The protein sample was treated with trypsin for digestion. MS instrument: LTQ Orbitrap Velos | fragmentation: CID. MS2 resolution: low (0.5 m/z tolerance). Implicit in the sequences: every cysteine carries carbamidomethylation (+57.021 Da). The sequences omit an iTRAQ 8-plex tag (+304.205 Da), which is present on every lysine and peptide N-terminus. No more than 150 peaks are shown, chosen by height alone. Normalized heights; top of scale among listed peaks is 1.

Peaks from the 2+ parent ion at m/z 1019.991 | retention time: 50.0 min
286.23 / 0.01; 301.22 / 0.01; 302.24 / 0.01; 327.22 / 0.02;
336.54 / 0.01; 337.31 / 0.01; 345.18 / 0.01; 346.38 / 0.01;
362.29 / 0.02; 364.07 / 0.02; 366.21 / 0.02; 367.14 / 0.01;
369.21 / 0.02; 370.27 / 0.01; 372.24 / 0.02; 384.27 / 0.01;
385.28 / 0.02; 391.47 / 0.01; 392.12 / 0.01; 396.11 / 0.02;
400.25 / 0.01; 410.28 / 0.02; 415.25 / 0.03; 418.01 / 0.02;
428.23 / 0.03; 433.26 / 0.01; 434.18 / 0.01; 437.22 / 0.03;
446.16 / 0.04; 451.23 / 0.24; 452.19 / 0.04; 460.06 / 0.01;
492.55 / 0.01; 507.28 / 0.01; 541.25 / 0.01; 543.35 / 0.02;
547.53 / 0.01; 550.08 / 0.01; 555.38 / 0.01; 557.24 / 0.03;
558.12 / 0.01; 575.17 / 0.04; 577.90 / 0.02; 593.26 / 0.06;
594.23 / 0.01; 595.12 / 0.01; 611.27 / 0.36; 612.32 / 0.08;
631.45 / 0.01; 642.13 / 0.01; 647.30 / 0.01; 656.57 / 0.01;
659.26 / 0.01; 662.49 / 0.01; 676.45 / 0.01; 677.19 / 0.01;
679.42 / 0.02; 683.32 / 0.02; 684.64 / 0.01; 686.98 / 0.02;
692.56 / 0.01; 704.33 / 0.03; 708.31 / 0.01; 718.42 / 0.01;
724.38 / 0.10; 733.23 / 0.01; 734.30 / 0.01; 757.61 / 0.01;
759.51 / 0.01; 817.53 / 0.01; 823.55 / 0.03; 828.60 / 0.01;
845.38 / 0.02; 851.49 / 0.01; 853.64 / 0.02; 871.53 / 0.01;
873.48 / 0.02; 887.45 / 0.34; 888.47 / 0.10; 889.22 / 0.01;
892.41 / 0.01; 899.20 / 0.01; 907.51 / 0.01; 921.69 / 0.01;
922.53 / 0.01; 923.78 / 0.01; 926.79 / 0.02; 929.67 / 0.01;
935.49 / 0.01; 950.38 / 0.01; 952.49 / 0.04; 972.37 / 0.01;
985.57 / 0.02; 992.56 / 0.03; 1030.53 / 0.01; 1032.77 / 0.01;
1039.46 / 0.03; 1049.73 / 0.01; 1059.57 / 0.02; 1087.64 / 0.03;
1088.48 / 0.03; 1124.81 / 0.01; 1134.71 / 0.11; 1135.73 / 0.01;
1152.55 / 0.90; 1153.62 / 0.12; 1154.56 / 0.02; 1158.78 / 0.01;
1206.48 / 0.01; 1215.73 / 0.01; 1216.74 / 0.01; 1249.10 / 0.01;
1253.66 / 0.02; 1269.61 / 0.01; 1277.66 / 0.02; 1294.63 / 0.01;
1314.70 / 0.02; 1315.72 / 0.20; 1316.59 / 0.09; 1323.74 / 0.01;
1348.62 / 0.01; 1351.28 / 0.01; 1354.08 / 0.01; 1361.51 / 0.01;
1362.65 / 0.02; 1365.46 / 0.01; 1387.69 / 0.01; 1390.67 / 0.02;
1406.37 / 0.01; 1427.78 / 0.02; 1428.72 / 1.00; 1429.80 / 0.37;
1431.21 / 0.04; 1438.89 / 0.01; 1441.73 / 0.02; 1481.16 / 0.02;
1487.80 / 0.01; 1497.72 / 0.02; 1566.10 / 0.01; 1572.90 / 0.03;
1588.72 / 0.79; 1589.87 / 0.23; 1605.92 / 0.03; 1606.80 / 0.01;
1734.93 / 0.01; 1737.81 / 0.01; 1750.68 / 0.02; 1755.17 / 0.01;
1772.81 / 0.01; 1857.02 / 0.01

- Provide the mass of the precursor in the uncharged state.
  M = (m/z − 1.00728) × 2 = 2037.967 Da.

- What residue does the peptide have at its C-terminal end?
  Phenylalanine (F).

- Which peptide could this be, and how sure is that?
  EGANFESIYICPSTF, probability 99%

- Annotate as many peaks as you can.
  451.23 = y4, 611.27 = y5, 724.38 = y6, 887.45 = y7, 1087.64 = y9, 823.55 = b5, 952.49 = b6, 1039.46 = b7, 1152.55 = b8, 1315.72 = b9, 1428.72 = b10, 1588.72 = b11, 593.26 = y5-H2O, 1134.71 = b8-H2O, 452.19 = y4 isotope, 594.23 = y5-H2O isotope, 612.32 = y5 isotope, 888.47 = y7 isotope, 1135.73 = b8-H2O isotope, 1153.62 = b8 isotope, 1316.59 = b9 isotope, 1429.80 = b10 isotope, 1589.87 = b11 isotope